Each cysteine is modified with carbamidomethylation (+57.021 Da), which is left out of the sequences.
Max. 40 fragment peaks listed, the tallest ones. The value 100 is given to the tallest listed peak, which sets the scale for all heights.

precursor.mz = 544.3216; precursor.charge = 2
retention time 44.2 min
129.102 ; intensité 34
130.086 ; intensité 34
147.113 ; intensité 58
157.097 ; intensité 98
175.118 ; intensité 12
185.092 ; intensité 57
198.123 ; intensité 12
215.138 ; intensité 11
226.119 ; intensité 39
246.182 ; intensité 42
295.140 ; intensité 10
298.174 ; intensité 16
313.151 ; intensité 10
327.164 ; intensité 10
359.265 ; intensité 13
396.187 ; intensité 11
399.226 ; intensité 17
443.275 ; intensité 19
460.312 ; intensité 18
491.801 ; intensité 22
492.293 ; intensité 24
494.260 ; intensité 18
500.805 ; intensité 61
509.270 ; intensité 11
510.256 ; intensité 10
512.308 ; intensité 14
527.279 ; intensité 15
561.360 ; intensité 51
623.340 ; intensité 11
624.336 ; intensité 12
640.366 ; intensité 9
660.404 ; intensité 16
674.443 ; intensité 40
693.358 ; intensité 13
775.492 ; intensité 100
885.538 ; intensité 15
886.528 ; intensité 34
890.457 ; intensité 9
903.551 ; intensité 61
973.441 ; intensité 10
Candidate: SPQTLTTIVK
Posterior probability: 0.99
Mods: none | Share of listed intensity explained: 86% | Cleavages seen: 9 of 9 | From protein: Grancalcin (GCA, P28676) | Organism: Homo sapiens | Peptide ends: one end was not made by the enzyme | Stretches of unproven order: none
Labelled peaks:
y1-H2O	129.10
y1-NH3	130.09
y1	147.11
a2	157.10
b2	185.09
internal PQ-CO	198.12
internal TL	215.14
internal PQ	226.12
y2	246.18
b3-H2O	295.14
b3	313.15
internal PQT	327.16
y3	359.27
b4-H2O	396.19
y8-H2O²⁺	443.28
y4	460.31
y9-H2O²⁺	491.80
y9-NH3²⁺	492.29
y9²⁺	500.81
b5-H2O	509.27
b5-NH3	510.26
b5	527.28
y5	561.36
y6	674.44
y7	775.49
y8-H2O	885.54
y8-NH3	886.53
y8	903.55

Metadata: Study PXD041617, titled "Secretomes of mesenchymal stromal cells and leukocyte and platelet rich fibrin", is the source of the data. Organism(s): Homo sapiens. Sample conditions: material: L-PRF conditioned medium; extract: conditioned medium, 3 kDa ultrafiltration. Enzymatic digestion was performed using trypsin. Spectra from LTQ Orbitrap Elite, fragmentation method HCD.